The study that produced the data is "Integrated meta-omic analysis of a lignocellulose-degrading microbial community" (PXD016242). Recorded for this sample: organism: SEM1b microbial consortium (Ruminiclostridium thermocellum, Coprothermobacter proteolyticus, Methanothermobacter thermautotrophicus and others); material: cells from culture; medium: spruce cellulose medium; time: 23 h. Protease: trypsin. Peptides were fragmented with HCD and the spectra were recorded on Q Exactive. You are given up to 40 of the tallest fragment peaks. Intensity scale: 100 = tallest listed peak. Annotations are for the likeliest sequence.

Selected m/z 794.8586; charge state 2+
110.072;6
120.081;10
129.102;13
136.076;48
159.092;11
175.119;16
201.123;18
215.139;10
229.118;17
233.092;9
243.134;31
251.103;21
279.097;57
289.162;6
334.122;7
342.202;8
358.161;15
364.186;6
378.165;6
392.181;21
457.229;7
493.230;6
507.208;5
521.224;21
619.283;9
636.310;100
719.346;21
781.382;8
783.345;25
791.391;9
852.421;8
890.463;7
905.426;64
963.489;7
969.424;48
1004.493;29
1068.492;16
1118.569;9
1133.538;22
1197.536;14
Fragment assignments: 175.119 y1 +R, 289.162 y2 +N, 636.310 y5 +PSY, 783.345 y6 +M[+15.9949], 969.424 y7 +W, 1068.492 y8 +V, 1197.536 y9 +E, 279.097 b2 +YD, 392.181 b3 +I, 521.224 b4 +E, 619.283 y5-17, 719.346 y6-64, 905.426 y7-64, 1004.493 y8-64, 1133.538 y9-64, 251.103 a2, 364.186 a3, 493.230 a4, 201.123 internal DI-28, 215.139 internal IE-28, 229.118 internal DI, 243.134 internal IE, 334.122 internal WM[+15.9949], 342.202 internal IEV, 358.161 internal DIE, 457.229 internal DIEV, 136.076 immonium Y, 159.092 immonium W
Best candidate: YDIEVWM[+15.9949]PSYNR
Confidence: 0.99
Calculated mass: 1587.7028 Da
Precursor error: -0.1 ppm
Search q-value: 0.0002
Observed mass: 1587.703 Da